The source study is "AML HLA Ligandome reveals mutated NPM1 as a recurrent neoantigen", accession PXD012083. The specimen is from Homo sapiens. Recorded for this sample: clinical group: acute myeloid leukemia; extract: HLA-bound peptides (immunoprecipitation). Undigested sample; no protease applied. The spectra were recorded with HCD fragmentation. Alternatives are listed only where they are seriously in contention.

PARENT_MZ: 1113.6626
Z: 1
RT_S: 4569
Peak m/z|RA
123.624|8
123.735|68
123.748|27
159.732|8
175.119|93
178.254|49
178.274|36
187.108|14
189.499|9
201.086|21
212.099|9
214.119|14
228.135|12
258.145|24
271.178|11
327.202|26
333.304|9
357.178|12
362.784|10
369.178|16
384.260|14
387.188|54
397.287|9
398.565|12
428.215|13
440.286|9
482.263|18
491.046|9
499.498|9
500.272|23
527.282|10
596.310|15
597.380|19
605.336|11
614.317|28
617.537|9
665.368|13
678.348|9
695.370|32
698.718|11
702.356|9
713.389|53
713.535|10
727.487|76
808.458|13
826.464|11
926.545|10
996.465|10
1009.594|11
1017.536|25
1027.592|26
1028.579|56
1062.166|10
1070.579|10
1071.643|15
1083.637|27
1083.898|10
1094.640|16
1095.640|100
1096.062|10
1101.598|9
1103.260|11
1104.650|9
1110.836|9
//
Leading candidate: SVAEINVLIR, probability 0.99
PTMs: none | Molecular formula: C49H88N14O15 | Mass error: -0.0 ppm | Matched intensity: 43% | Bonds covered: 8 of 9 | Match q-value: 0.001 | Source protein: Zinc finger and BTB domain-containing protein 12 (ZBTB12, Q9Y330) | Precursor neutral mass: 1112.655 Da | Residues the ladder does not order: S1-V2
Fragment ions: 175.12 y1, 187.11 b2, 201.09 AE internal, 214.12 NV internal, 228.14 IN internal, 258.15 b3, 327.20 INV internal, 357.18 EIN internal, 387.19 b4, 428.22 AEIN internal, 440.29 INVL internal, 482.26 b5-H2O, 500.27 b5, 596.31 b6-H2O, 597.38 y5-NH3, 614.32 b6, 695.37 b7-H2O, 713.39 b7, 727.49 y6, 808.46 b8-H2O, 826.46 b8